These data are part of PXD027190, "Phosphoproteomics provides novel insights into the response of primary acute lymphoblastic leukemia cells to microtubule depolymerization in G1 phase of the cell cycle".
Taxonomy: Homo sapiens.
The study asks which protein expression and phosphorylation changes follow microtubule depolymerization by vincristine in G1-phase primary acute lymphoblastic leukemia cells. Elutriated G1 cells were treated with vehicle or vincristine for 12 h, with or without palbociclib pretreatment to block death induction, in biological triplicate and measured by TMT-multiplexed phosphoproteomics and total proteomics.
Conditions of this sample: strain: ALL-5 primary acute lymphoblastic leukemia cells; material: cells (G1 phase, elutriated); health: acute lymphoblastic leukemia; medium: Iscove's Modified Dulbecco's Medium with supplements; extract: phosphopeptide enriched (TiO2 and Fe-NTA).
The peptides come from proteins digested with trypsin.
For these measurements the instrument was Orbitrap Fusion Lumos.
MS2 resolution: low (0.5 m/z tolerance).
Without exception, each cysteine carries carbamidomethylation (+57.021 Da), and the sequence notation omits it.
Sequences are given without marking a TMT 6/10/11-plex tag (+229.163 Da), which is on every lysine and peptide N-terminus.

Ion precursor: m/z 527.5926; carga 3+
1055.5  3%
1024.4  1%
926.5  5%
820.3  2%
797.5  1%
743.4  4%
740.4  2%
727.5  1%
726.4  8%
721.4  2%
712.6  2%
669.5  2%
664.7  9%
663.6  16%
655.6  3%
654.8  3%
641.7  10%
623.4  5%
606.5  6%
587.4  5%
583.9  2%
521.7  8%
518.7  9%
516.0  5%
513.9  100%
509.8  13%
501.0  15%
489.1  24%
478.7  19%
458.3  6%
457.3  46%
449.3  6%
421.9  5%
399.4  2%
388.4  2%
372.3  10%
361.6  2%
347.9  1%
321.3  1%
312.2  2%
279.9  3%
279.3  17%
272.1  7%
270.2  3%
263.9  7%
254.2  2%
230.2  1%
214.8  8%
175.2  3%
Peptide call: SAS(+79.97)PSVGEERPR
Probability: 98%
Molecular formula: C59[13C]4H107N19[15N]O25P; Monoisotopic mass: 1579.7558 Da; Order not shown by the fragments: S1-S3, P4-S5, G7-E8
Fragment assignments:
175.2	y1
272.1	y2
214.8	y3(2+)
279.3	y4(2+)
743.4	y6
372.3	y6(2+)
421.9	y7(2+)
513.9	y9(2+)
1024.4	b8
254.2	y2-H2O
669.5	y5-NH3
726.4	y6-NH3
457.3	b3-H3PO4
740.4	b6-H3PO4
797.5	b7-H3PO4
926.5	b8-H3PO4
1055.5	b9-H3PO4
606.5	b10-H3PO4(2+)
654.8	b11-H3PO4(2+)
521.7	precursor-H2O(3+)
458.3	b3-H3PO4 iso1
727.5	y6-NH3 iso1